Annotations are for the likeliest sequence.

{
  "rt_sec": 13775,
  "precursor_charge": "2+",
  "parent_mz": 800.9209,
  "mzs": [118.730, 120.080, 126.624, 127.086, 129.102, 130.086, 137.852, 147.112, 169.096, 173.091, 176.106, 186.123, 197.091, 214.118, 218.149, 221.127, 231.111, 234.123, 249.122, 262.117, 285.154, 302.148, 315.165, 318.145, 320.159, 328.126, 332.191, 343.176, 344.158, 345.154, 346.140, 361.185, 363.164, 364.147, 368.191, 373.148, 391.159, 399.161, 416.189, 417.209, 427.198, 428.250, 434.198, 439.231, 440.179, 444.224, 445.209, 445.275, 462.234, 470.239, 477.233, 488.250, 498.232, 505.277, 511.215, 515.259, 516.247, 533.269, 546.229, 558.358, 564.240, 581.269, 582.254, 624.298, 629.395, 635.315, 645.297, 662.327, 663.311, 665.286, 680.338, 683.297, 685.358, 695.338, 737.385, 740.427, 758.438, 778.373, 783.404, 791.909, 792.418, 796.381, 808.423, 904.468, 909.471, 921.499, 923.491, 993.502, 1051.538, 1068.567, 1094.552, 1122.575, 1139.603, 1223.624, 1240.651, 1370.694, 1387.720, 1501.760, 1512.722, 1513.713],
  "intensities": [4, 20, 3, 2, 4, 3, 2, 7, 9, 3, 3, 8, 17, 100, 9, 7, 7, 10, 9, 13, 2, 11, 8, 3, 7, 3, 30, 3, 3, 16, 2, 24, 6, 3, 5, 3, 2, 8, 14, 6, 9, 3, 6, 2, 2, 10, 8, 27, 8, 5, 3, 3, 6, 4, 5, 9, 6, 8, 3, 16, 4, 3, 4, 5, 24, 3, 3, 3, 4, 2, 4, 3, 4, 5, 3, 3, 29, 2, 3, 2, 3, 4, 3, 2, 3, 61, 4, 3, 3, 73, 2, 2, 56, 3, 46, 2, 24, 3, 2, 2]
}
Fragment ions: none made
Peptide: no reliable match
Measured neutral mass: 1599.827 Da

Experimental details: Digestion of the proteins employed trypsin. Run on Q Exactive, fragmented with HCD.